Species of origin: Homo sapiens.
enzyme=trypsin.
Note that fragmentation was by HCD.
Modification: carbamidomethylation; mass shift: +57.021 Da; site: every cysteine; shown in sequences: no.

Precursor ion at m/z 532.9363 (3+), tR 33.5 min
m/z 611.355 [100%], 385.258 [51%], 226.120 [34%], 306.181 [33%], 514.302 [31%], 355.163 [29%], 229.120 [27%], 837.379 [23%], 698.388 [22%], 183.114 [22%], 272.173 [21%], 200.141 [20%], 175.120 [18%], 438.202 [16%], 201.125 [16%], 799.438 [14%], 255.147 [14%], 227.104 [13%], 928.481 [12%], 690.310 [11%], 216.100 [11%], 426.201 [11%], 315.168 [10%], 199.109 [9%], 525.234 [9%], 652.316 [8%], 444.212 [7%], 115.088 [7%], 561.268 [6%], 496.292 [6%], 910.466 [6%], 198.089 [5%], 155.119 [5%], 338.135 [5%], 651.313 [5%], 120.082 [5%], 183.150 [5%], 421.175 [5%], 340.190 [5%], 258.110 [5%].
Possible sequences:
* LDSQPQETSPELPR - 99%
Precursor mass error: +5.0 ppm; Explained intensity: 76%; Precursor neutral mass: 1595.787 Da; Order not fixed by the main ion series: L1-D2, S3-Q4, P5-Q6
Matched peaks:
m/z 611.355 [100%] y5, 385.258 [51%] y3, 226.120 [34%] internal QP, 306.181 [33%] y5++, 514.302 [31%] y4, 355.163 [29%] internal PQE, 229.120 [27%] b2, 837.379 [23%] unassigned, 698.388 [22%] y6, 183.114 [22%] unassigned, 272.173 [21%] y2, 200.141 [20%] unassigned, 175.120 [18%] y1, 438.202 [16%] unassigned, 201.125 [16%] a2, 799.438 [14%] y7, 255.147 [14%] y2-NH3, 227.104 [13%] internal PE, 928.481 [12%] y8, 690.310 [11%] unassigned, 216.100 [11%] internal SQ, 426.201 [11%] b4-H2O, 315.168 [10%] unassigned, 199.109 [9%] internal PE-CO, 525.234 [9%] unassigned, 652.316 [8%] unassigned, 444.212 [7%] b4, 115.088 [7%] unassigned, 561.268 [6%] unassigned, 496.292 [6%] y4-H2O, 910.466 [6%] y8-H2O, 198.089 [5%] internal SQ-H2O, 155.119 [5%] unassigned, 338.135 [5%] unassigned, 651.313 [5%] b6-H2O, 120.082 [5%] unassigned, 183.150 [5%] unassigned, 421.175 [5%] unassigned, 340.190 [5%] internal PEL, 258.110 [5%] internal QE.